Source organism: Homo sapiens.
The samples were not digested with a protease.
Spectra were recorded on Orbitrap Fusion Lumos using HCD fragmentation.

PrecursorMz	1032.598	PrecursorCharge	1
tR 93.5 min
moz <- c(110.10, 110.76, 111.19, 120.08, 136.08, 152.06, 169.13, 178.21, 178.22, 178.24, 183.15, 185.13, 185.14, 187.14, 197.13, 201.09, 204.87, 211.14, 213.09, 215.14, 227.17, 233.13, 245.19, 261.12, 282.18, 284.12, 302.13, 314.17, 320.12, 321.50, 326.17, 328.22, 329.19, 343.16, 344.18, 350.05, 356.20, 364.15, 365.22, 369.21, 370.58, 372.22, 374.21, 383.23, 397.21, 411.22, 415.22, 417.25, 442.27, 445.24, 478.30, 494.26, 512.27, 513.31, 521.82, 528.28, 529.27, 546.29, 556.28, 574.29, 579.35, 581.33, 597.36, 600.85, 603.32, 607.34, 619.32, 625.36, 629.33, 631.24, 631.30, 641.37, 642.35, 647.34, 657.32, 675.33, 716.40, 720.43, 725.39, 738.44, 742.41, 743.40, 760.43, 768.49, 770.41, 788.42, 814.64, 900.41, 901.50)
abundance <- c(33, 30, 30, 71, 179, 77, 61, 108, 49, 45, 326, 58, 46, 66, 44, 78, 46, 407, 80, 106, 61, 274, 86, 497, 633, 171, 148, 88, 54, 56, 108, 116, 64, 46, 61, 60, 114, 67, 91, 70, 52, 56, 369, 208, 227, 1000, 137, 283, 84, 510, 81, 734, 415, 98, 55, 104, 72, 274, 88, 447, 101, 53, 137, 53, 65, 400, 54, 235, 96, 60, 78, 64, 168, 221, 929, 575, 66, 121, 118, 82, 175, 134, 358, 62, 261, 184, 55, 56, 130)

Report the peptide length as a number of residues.
A total of 9 residues.

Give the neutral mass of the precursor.
1031.591 Da, from (m/z − 1.00728) × 1.

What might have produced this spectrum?
#1 YPLAETILL (very high, 99%)

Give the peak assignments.
* 136.08 = immonium Y
* 227.17 = y2-H2O
* 233.13 = a2
* 245.19 = y2
* 261.12 = b2
* 282.18 = internal PLA
* 284.12 = internal AET-H2O
* 302.13 = internal AET
* 314.17 = internal LAE
* 326.17 = internal ETI-H2O
* 328.22 = internal TIL
* 344.18 = internal ETI
* 374.21 = b3
* 411.22 = internal PLAE
* 415.22 = internal LAET
* 417.25 = a4
* 445.24 = b4
* 512.27 = internal PLAET
* 546.29 = a5
* 556.28 = b5-H2O
* 574.29 = b5
* 625.36 = internal PLAETI
* 647.34 = a6
* 657.32 = b6-H2O
* 675.33 = b6
* 760.43 = a7
* 770.41 = b7-H2O
* 788.42 = b7
* 901.50 = b8

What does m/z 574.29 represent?
m/z 574.29, ion b5, the first 5 residues (YPLAE), charge 1+.

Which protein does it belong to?
Zinc transporter ZIP3 (SLC39A3, Q9BRY0), residues 84 to 92.

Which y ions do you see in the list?
y2.